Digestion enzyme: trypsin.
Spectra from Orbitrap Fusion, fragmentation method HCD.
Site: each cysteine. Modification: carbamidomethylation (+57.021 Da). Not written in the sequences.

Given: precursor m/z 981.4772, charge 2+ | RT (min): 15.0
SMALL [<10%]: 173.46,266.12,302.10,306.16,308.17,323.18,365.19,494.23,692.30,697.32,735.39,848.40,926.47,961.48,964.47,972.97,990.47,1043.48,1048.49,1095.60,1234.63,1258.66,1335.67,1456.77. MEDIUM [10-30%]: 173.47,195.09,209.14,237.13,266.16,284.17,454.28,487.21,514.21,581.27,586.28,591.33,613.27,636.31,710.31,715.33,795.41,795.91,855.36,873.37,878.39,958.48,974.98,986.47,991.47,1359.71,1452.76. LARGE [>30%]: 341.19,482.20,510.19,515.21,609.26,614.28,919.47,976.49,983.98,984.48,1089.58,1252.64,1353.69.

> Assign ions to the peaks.
y2 +HK	284.17
y3 +G	341.19
y4 +I	454.28
y5 +H	591.33
y7 +GS	735.39
y9 +PS	919.47
y10 +G	976.49
y11 +L	1089.58
y12 +Y	1252.64
y13 +T	1353.69
y14 +V	1452.76
y15^2 +H	795.41
b3 +DEG	302.10
b5 +AH	510.19
b6 +V	609.26
b7 +T	710.31
b8 +Y	873.37
b10 +LG	1043.48
y2-H2O	266.16
y3-H2O	323.18
y10-H2O	958.48
y12-H2O	1234.63
y13-H2O	1335.67
b7-H2O	692.30
b8-H2O	855.36
a5	482.20
a6	581.27
int GH	195.09
int HV-CO	209.14
int HV	237.13
int GAH	266.12
int AHV	308.17
int GAHV	365.19
y15^2 13C	795.91

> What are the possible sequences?
DEGAHVTYLGPSGSHIGHK
Confidence in the match: 0.99

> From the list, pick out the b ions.
b3, b5, b6, b7, b8 and b10.